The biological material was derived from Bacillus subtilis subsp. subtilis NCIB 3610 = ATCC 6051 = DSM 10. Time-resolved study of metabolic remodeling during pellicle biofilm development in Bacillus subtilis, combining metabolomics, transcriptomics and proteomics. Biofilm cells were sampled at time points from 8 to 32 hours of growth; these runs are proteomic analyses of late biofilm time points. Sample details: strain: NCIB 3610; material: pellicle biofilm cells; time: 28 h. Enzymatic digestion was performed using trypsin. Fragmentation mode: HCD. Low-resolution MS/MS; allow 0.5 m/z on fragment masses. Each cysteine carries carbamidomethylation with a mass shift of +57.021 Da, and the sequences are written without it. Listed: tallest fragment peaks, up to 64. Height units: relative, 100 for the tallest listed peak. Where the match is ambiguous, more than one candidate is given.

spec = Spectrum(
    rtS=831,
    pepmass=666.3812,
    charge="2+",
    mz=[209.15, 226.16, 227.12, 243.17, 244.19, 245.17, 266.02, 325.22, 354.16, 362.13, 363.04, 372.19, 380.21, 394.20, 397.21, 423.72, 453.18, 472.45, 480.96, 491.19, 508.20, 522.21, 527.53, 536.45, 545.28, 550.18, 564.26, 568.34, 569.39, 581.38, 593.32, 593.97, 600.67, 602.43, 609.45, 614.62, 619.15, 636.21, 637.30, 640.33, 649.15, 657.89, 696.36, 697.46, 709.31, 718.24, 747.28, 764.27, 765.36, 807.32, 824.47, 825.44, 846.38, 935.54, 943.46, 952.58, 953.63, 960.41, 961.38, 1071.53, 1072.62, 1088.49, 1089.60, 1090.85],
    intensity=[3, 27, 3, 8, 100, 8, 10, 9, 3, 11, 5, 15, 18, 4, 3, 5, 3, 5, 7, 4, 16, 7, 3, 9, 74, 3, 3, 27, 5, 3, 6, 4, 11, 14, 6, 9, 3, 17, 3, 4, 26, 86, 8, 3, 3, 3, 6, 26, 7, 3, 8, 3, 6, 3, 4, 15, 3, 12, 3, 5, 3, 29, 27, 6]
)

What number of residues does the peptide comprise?
Number of residues: 11.

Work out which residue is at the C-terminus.
K (lysine).

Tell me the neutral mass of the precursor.
Result 1330.748 Da; calc: (m/z − 1.00728) × 2.

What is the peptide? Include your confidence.
NQHQQKPVKPK [firm]

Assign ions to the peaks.
244.19 -> y2; 372.19 -> y3; 568.34 -> y5; 696.36 -> y6; 824.47 -> y7; 952.58 -> y8; 1089.60 -> y9; 545.28 -> y9^2; 609.45 -> y10^2; 243.17 -> b2; 380.21 -> b3; 508.20 -> b4; 636.21 -> b5; 764.27 -> b6; 960.41 -> b8; 1088.49 -> b9; 354.16 -> y3-H2O; 453.18 -> y4-H2O; 935.54 -> y8-NH3; 362.13 -> b3-H2O; 491.19 -> b4-NH3; 619.15 -> b5-NH3; 747.28 -> b6-NH3; 943.46 -> b8-NH3; 226.16 -> y2-H2O or b2-NH3; 569.39 -> y5 13C; 637.30 -> b5 13C; 697.46 -> y6 13C; 765.36 -> b6 13C; 825.44 -> y7 13C; 953.63 -> y8 13C; 961.38 -> b8 13C